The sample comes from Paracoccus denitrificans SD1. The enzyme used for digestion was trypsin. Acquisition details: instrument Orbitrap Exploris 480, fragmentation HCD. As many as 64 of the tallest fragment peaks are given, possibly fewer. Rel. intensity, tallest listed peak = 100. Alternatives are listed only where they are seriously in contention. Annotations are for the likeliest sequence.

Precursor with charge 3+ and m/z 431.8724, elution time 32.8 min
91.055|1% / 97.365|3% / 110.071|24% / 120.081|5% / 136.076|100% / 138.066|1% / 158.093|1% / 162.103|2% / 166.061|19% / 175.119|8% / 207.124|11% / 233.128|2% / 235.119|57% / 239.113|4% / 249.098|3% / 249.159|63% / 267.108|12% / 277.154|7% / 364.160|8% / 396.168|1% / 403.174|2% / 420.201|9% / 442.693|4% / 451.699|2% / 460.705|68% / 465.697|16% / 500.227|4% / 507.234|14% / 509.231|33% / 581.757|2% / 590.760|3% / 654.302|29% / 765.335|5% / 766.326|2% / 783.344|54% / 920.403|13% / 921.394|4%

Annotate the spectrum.
175.119 y1, 420.201 y4, 507.234 y5, 654.302 y6, 783.344 y7, 920.403 y8, 460.705 y8++, 509.231 y9++, 590.760 y10++, 277.154 b2, 158.093 y1-NH3, 403.174 y4-NH3, 765.335 y7-H2O, 451.699 y8-H2O++, 500.227 y9-H2O++, 581.757 y10-H2O++, 249.159 a2, 207.124 int(PH-CO), 235.119 int(PH), 239.113 int(HE-CO), 249.098 int(HE-H2O), 267.108 int(HE), 364.160 int(PHE), 110.071 imm H, 120.081 imm F, 136.076 imm Y

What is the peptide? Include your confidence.
  LYPHEFSGGMR, confident, 99%

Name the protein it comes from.
Oligopeptide/dipeptide ABC transporter, ATPase subunit (Pden_1325, A1B1N6), residues 148 to 158.

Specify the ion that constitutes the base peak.
m/z 136.076 is identified as imm Y, representing the immonium ion of tyrosine.

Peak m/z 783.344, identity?
The peak at m/z 783.344 comes from y7, that is, the last 7 residues (EFSGGMR), charge 1+.